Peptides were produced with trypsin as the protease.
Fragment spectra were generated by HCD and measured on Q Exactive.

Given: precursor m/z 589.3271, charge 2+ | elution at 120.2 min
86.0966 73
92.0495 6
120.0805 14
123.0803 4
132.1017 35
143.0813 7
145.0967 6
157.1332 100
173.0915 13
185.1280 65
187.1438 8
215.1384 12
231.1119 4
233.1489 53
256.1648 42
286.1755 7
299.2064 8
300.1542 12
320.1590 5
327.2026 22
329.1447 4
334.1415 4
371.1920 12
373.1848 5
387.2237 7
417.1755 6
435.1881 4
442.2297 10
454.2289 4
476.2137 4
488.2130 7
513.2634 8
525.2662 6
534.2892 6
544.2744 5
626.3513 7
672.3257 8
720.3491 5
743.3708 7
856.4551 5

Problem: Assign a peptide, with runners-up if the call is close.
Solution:
1. ALAALDAFTATL: high

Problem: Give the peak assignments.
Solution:
- 86.0966: imm(L/I)
- 120.0805: imm(F)
- 132.1017: y1
- 143.0813: int AA
- 145.0967: int TA-CO
- 157.1332: a2
- 173.0915: int TA
- 185.1280: b2
- 215.1384: y2-H2O
- 233.1489: y2
- 256.1648: b3
- 286.1755: y3-H2O
- 299.2064: a4
- 300.1542: int ALD
- 320.1590: int AFT
- 327.2026: b4
- 334.1415: int DAF
- 371.1920: int AALD
- 387.2237: y4-H2O
- 435.1881: int DAFT
- 534.2892: y5-H2O
- 626.3513: b7
- 720.3491: y7-H2O
- 856.4551: b9-H2O

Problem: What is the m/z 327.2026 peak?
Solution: The ion at m/z 327.2026 is b4, corresponding to the first 4 residues (ALAA), charge 1+.

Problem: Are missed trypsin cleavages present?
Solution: No.